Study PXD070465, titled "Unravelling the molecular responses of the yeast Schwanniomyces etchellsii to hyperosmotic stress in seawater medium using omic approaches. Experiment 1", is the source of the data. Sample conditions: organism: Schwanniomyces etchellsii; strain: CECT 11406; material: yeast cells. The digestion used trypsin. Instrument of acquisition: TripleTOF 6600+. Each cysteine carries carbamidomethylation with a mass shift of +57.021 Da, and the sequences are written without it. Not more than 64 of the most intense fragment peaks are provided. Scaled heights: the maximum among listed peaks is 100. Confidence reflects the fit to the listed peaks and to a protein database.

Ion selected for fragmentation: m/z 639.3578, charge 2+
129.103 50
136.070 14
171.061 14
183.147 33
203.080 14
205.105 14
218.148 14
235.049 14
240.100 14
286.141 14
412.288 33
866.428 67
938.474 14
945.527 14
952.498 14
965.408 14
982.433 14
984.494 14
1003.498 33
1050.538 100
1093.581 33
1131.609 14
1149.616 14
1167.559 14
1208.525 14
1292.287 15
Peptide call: KVLASLDDAAFK
Certainty: 0.90
Could also be: none
Elemental formula: C58H96N14O18
Calculated mass: 1276.7027 Da
Error: -1.3 ppm
Intensity explained: 45%
Neutral mass: 1276.701 Da
Order not shown by the fragments: L3-A4, S5-F11
Assigned peaks:
866.428 → y8
1050.538 → y10
1149.616 → y11
412.288 → b4
1131.609 → b11
129.103 → y1-18